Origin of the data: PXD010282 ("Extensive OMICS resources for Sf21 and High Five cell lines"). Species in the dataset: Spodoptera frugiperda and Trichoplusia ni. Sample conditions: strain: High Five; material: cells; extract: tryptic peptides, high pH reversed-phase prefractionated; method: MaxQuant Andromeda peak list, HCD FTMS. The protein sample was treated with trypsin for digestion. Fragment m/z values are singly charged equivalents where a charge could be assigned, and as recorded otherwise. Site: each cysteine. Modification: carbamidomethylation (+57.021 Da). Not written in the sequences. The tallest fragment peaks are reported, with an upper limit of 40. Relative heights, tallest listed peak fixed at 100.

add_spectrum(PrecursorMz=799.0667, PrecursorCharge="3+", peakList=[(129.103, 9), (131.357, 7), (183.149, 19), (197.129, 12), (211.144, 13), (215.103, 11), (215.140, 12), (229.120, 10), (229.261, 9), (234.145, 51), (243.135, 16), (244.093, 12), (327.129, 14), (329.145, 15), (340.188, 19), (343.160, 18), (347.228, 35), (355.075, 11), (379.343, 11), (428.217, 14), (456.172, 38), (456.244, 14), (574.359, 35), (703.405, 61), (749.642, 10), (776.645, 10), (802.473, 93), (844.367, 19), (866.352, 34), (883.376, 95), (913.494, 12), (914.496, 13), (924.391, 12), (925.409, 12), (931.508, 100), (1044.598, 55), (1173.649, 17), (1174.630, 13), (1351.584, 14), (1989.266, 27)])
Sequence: VDVNPDNEPIEELEVENLISK
Probability correct: 98%
Mods: none | Calculated monoisotopic mass: 2394.1802 Da | Error: -0.8 ppm | Bond coverage: 11 of 20 | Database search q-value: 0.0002 | Neutral mass: 2394.178 Da | Residues whose order the peaks leave open: V1-D2, V3-N4, P5-E8, P9-E11, N17-L18, S20-K21
Ion assignments:
- 931.508: y8
- 883.376: b8
- 802.473: y7
- 703.405: y6
- 1044.598: y9
- 234.145: y2
- 456.172: internal PDNE
- 347.228: y3
- 574.359: y5
- 866.352: b8-NH3
- 340.188: internal EPI
- 183.149: internal PI-CO
- 343.160: internal VEN
- 1173.649: y10
- 243.135: internal IE
- 329.145: internal DVN
- 456.244: internal VENL
- 327.129: internal NPD
- 1351.584: b12
- 428.217: b4
- 211.144: internal PI
- 914.496: y8-NH3
- 913.494: y8-H2O
- 244.093: internal NE
- 215.140: internal IE-CO
- 215.103: b2
- 229.120: internal EV
- 129.103: y1-H2O